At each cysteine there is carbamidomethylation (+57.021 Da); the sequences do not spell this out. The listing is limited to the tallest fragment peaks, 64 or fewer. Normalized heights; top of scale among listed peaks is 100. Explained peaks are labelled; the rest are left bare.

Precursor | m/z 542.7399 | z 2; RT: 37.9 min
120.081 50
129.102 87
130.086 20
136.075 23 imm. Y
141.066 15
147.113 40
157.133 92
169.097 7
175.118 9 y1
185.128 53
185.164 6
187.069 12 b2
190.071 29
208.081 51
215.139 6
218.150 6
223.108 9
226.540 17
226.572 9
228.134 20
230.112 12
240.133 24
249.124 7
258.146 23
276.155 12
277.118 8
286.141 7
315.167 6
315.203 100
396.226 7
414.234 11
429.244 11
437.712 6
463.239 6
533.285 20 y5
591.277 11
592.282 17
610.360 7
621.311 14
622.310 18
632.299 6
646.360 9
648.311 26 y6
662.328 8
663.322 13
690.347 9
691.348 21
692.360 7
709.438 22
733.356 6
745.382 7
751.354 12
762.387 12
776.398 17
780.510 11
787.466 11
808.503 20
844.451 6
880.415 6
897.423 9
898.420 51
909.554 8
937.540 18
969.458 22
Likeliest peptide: ADSYDGGLMR, moderate
Observed mass: 1083.465 Da

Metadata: Taxon: Fervidobacterium pennivorans DSM 9078. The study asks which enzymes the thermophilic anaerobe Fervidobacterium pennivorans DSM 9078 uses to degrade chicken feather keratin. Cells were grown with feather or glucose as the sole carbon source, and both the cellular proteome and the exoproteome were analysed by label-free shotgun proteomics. Proteolytic enzyme: trypsin. Run on Orbitrap Exploris 480.